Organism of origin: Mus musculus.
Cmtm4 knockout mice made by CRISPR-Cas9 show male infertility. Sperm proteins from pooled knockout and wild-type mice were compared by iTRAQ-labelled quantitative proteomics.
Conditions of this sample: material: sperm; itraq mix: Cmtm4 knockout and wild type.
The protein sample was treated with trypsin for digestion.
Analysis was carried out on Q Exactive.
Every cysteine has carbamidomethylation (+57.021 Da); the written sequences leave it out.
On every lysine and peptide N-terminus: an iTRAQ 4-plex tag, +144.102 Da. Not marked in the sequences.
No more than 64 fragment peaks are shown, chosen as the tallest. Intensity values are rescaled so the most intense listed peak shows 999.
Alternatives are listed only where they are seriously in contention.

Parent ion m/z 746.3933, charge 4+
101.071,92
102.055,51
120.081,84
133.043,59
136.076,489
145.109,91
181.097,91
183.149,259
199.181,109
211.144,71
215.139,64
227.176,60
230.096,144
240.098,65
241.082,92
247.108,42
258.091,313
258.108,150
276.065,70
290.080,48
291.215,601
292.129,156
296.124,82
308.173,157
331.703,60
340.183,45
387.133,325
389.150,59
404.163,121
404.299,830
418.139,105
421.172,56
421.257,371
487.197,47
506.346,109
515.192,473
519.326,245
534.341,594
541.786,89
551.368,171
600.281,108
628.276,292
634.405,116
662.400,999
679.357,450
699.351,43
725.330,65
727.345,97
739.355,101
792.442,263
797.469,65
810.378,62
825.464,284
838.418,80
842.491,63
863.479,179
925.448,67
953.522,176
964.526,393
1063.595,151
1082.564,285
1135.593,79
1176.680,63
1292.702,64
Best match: YLLQYQEPIPCEQLVTALCDIK
P(correct): 99%
Also possible: none
Monoisotopic mass: 2981.5486 Da
Precursor error: -1.5 ppm
Cleavages seen: 17 of 21
Identified fragments:
imm. Q 101.071
imm. E 102.055
imm. C(cam) 133.043
imm. Y 136.076
intact tag 145.109
PI-CO internal 183.149
LL-CO internal 199.181
PI internal 211.144
LL internal 227.176
PC-CO internal 230.096
QE-H2O internal 240.098
PC internal 258.091
QE internal 258.108
CD internal 276.065
CE internal 290.080
y1 291.215
QY internal 292.129
b1 308.173
y4²⁺ 340.183
PCE internal 387.133
LCD internal 389.150
y2 404.299
CEQ internal 418.139
YQE internal 421.172
b2 421.257
a3 506.346
PCEQ internal 515.192
y3 519.326
b3 534.341
PCEQL internal 628.276
a4 634.405
b4 662.400
y4 679.357
PIPCEQ internal 725.330
PCEQLV internal 727.345
y5 792.442
a5 797.469
b5 825.464
y6 863.479
b6 953.522
y7 964.526
y8 1063.595
b7 1082.564
y9 1176.680
b9 1292.702